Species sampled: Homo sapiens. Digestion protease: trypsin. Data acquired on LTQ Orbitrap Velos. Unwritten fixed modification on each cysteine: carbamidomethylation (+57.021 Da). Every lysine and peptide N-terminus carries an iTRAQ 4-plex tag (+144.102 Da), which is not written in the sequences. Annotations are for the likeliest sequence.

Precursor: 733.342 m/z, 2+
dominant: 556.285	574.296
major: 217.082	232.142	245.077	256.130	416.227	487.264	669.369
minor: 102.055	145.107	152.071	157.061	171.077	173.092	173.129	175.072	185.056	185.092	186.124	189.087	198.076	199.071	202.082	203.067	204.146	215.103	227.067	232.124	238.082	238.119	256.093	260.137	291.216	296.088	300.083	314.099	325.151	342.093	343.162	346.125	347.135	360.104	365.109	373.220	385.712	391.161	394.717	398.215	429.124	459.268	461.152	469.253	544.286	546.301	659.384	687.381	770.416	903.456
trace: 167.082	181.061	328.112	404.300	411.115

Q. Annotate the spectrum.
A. 232.14 is b1 +S, 416.23 is b3 +PS, 487.26 is b4 +A, 574.30 is b5 +S, 687.38 is b6 +I, 903.46 is b8 +TD, 215.10 is y2-NH3, 398.22 is b3-H2O, 469.25 is b4-H2O, 556.29 is b5-H2O, 669.37 is b6-H2O, 770.42 is b7-H2O, 204.15 is a1, 459.27 is a4, 546.30 is a5, 659.38 is a6, 167.08 is int PS-H2O, 175.07 is int DS-CO, 185.06 is int DS-H2O, 185.09 is int PS, 189.09 is int TD-CO, 199.07 is int TD-H2O, 202.08 is int SN, 203.07 is int DS, 217.08 is int TD, 227.07 is int DE-H2O, 238.12 is int PSA-H2O, 245.08 is int DE, 256.13 is int PSA, 328.11 is int TDE-H2O, 342.09 is int DED-H2O, 343.16 is int PSAS, 346.13 is int TDE, 360.10 is int DED, 461.15 is int TDED, 102.06 is imm. E

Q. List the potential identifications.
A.
- SPSASITDEDSNV, probability 99%